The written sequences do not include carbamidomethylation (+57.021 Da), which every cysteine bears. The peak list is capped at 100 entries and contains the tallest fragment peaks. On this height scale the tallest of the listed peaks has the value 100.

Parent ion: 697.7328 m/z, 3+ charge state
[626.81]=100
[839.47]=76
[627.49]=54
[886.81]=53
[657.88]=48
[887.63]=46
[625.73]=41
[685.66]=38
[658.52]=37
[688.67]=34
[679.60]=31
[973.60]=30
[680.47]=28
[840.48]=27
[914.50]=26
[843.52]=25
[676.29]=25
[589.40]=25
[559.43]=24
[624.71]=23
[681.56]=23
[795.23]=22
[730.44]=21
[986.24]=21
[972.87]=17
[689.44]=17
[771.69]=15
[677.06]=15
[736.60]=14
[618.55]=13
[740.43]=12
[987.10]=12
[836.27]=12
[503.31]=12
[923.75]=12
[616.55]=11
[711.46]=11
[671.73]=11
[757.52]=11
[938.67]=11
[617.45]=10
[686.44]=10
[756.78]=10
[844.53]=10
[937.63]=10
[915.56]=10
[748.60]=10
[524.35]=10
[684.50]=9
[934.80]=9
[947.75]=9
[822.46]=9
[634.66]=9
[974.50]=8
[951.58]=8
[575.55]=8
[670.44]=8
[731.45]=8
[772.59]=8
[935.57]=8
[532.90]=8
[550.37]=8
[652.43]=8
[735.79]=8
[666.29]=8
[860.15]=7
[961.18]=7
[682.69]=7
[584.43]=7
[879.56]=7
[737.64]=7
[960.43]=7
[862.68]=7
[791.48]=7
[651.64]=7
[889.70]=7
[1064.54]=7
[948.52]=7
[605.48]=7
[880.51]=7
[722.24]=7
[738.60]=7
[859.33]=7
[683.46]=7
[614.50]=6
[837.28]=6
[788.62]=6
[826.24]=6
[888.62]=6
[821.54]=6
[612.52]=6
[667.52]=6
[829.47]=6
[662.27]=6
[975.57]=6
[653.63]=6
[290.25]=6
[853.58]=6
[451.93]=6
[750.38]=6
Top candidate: LAQQADLVPQLAINIEQVK
Estimated confidence: 0.99
Share of listed intensity explained: 27%
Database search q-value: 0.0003
Observed mass: 2090.177 Da
Ions assigned:
  503.31 y4
  532.90 b10²⁺
  589.40 b11²⁺
  626.81 y11²⁺
  730.44 y6
  731.45 y6 M+1
  740.43 b7
  795.23 b15²⁺
  821.54 b8-H2O
  822.46 b8-NH3
  839.47 b8
  840.48 b8 M+1
  843.52 y7
  844.53 y7 M+1
  914.50 y8
  915.56 y8 M+1
  923.75 b17²⁺
  1064.54 b10

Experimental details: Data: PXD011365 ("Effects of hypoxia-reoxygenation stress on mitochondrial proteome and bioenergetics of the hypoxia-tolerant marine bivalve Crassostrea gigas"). Sample origin: Magallana gigas. Experimental condition: material: gill mitochondria; extract: phosphoprotein-enriched mitochondrial proteins. The digest was prepared with trypsin. Note that fragmentation was by CID. Fragments were measured at unit resolution, so match them within 0.5 m/z.